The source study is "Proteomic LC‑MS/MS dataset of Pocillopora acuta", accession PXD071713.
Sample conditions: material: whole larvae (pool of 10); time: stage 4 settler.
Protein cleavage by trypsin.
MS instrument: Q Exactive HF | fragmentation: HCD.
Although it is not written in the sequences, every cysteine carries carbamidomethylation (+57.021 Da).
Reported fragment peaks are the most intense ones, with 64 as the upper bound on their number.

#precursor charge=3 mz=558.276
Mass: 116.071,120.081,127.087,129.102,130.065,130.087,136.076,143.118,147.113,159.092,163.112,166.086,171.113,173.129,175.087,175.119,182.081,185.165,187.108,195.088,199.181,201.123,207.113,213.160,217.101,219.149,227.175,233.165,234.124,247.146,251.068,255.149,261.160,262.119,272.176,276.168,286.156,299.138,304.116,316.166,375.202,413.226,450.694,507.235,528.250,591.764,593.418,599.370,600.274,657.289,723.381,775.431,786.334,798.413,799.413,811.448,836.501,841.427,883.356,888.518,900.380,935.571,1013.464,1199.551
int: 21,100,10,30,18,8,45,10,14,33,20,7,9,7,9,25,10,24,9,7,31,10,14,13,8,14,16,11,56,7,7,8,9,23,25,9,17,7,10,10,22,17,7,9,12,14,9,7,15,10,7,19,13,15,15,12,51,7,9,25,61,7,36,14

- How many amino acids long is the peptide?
  The peptide is 13 residues long.

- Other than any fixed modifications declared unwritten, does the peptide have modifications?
  Negative.

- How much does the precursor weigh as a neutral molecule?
  Subtract 1.00728 from the m/z and multiply the result by 3: 1671.806 Da.

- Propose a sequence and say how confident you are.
  NFLVWINEEDHTR
Chance of being right: 99%

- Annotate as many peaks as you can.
  y1 175.12, y2 276.17, y3 413.23, y3(2+) 207.11, y4 528.25, y5 657.29, y6 786.33, y7 900.38, y7(2+) 450.69, y8 1013.46, y8(2+) 507.24, y9 1199.55, y9(2+) 600.27, b2 262.12, b3 375.20, y7-NH3 883.36, y9-NH3(2+) 591.76, a2 234.12, LV-CO internal 185.17, LV internal 213.16, FL-CO internal 233.17, FL internal 261.16, VW internal 286.16, imm F 120.08, imm W 159.09

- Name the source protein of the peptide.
  creatine kinase (pdam_00009166, A0A3M6TTQ9, Pocillopora damicornis), residues 220 to 232; number of other genes with the same peptide: 1.